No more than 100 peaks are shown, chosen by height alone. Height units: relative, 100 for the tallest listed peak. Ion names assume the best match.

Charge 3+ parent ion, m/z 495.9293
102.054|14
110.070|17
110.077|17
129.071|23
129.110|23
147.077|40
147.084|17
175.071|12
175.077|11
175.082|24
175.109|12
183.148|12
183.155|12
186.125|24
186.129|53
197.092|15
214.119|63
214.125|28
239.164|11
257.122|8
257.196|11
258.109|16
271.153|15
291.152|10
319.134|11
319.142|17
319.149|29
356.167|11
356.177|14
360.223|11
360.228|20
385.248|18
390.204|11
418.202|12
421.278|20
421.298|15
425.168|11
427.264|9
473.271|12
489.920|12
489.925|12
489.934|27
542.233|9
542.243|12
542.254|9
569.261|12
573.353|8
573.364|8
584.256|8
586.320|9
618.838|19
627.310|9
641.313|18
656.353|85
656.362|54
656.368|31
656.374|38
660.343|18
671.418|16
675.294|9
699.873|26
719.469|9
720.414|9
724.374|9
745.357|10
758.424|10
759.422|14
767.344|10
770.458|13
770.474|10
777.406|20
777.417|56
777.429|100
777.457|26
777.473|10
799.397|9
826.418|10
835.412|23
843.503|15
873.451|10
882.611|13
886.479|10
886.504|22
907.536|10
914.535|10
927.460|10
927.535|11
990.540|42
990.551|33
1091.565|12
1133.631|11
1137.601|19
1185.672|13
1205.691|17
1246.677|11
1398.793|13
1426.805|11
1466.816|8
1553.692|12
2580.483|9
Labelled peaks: 175.109 is y2, 385.248 is y4, 671.418 is y7, 770.474 is y8, 907.536 is y9, 656.362 is y13²⁺, 1398.793 is y14, 699.873 is y14²⁺, 175.071 is b2, 656.353 is b13²⁺, 618.838 is y12-H2O²⁺, 542.254 is b11-H2O²⁺, 147.077 is a2, 489.925 is p-H2O³⁺, 102.054 is imm(E), 110.070 is imm(H)
Possible peptides:
- SSGEAFHVGKTPIVG: 99%
Mods: none | Elemental formula: C66H104N18O21 | Share of listed intensity explained: 20% | Species: Bos taurus | Measured neutral mass: 1484.766 Da | Residues whose order the peaks leave open: G3-F6, G9-T11, P12-I13, V14-G15

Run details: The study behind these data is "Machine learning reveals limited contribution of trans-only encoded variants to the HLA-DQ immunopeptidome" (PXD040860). Origin (species): Homo sapiens. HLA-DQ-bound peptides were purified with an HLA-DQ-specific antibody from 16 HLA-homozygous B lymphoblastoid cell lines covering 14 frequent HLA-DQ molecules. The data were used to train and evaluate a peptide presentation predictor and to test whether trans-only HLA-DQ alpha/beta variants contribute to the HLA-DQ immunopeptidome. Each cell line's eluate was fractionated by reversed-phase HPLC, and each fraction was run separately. Sample details: run type: fraction series; strain: IHW09100; material: HLA-homozygous B lymphoblastoid cells; medium: RPMI with 15% fetal bovine serum and sodium pyruvate; extract: HLA-DQ-bound peptides (SPVL3 antibody affinity eluate); fraction: RP-HPLC fraction 19. Enzyme field: none; sample not digested. Source instrument: TripleTOF 5600.